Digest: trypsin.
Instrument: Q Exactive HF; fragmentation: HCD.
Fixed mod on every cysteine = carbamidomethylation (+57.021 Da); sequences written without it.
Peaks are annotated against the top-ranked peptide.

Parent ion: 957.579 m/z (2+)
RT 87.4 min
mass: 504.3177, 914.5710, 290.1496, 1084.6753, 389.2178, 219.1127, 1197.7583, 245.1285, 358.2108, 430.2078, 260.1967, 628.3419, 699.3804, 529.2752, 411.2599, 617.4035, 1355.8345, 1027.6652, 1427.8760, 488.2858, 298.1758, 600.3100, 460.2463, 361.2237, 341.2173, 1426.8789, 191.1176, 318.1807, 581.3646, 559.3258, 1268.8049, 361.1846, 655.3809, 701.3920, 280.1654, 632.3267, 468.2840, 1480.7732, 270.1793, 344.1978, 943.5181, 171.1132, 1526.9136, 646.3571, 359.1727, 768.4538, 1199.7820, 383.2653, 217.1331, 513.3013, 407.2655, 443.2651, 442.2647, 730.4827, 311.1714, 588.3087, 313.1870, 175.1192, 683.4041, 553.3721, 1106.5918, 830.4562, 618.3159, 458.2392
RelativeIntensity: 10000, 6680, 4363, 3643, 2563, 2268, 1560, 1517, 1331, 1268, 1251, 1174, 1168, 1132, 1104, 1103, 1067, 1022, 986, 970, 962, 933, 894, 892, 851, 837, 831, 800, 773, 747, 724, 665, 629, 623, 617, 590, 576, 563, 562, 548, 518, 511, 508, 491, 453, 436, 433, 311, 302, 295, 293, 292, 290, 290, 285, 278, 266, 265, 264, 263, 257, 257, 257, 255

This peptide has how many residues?
The peptide is 19 residues long.

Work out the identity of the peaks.
260.1967 (y2), 407.2655 (y3), 504.3177 (y4), 617.4035 (y5), 730.4827 (y6), 914.5710 (y8), 1027.6652 (y9), 1084.6753 (y10), 1197.7583 (y11), 1268.8049 (y12), 1355.8345 (y13), 1426.8789 (y14), 219.1127 (b2), 290.1496 (b3), 389.2178 (b4), 488.2858 (b5), 559.3258 (b6), 646.3571 (b7), 628.3419 (b7-H2O), 699.3804 (b8-H2O), 191.1176 (a2), 361.2237 (a4), 171.1132 (AV internal), 217.1331 (PF-CO internal), 245.1285 (PF internal), 270.1793 (AVV internal), 280.1654 (IPS-H2O internal), 298.1758 (IPS internal), 318.1807 (FAV internal), 341.2173 (AVVA internal), 358.2108 (LPF internal), 411.2599 (IPSL internal), 655.3809 (PSLLPF internal), 1427.8760 (y14 iso1)

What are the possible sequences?
AFAVVASALGIPSLLPFLK
Estimated confidence: 0.99

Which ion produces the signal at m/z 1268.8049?
Ion y12 is the peak at m/z 1268.8049: the last 12 residues (ALGIPSLLPFLK), charge 1+.

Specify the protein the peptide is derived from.
Splicing factor 3B subunit 1 (SF3B1, O75533), residues 631 to 649.